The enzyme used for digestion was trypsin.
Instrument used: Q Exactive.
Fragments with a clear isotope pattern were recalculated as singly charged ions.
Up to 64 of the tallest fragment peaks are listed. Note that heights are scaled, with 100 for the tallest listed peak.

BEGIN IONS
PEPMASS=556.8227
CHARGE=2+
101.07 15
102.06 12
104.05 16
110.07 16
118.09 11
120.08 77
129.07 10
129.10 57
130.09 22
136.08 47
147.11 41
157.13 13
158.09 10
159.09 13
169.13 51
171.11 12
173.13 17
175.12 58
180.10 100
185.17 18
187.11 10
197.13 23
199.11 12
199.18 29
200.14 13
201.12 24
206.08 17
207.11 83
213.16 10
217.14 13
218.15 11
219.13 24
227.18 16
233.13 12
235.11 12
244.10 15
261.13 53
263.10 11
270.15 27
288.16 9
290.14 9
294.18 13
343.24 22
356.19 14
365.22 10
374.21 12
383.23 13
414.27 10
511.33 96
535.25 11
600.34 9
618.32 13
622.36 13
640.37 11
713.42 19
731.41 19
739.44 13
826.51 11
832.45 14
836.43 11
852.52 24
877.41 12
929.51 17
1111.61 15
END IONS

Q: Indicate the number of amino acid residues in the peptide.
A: A total of 10 residues.

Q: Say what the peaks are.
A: 147.11 y1 +K | 218.15 y2 +A | 414.27 y4 +PV | 511.33 y5 +P | 640.37 y6 +E | 739.44 y7 +V | 852.52 y8 +L | 261.13 b2 +IM(ox) | 374.21 b3 +L | 129.10 y1-H2O | 130.09 y1-NH3 | 200.14 y2-H2O | 201.12 y2-NH3 | 622.36 y6-H2O | 197.13 b2-CH4SO | 233.13 a2 | 294.18 internal-PPV | 365.22 internal-PPVA | 102.06 Imm-E | 104.05 Imm-M

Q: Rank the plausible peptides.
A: IM(ox)LVEPPVAK
Confidence: 99%

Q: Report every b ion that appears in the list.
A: b2 and b3.

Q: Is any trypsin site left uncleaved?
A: Missed sites: 0.

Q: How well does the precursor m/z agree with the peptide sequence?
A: The calculated m/z is 556.8228, so the error is -0.2 ppm.